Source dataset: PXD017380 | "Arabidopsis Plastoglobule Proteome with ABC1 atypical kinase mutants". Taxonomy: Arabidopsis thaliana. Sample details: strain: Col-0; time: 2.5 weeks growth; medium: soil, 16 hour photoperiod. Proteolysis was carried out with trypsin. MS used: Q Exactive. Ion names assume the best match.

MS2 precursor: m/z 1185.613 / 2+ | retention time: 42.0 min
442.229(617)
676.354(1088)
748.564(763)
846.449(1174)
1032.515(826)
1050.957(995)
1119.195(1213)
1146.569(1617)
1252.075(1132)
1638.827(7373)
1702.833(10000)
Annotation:
  1702.833 y16+
  1638.827 y16-CH4SO+
  1146.569 y10+
  846.449 y8+
  676.354 y6+
  1032.515 y9+
  442.229 b5+
Call: VEGVGIIGGEEAINWGLSGPM[+15.9949]LR [0.90]
Elemental formula: C104H168N28O33S
Monoisotopic mass: 2369.2049 Da
Backbone bonds with an ion: 6 of 22
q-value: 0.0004
Order not fixed by the main ion series: V1-G5, G8-I13, G16-L17, S18-R23